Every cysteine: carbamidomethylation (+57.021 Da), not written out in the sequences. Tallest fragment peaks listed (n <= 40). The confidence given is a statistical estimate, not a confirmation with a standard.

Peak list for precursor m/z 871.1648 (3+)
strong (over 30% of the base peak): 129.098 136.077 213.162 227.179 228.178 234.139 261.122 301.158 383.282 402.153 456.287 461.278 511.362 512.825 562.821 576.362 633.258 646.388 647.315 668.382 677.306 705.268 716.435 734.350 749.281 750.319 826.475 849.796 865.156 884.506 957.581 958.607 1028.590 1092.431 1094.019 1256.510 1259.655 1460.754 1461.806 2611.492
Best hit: RIIKEEGILVGGSSGSALQAALQVSK (very likely)
Modifications: none
Elemental formula: C113H199N33O37
Calculated mass: 2610.4705 Da
Intensity explained: 36%
Annotation:
mz,ion
383.28,b3
461.28,y4
511.36,b4
576.36,b10++
668.38,b13-NH3++
716.44,y7
826.48,b7
865.16,precursor-H2O+++
884.51,b18++
957.58,y9
1028.59,y10
1460.75,y16
2611.49,precursor

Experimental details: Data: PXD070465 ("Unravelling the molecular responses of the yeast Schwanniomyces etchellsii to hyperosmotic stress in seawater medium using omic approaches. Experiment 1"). The digest was prepared with trypsin. The experiment used TripleTOF 6600+ as its mass spectrometer.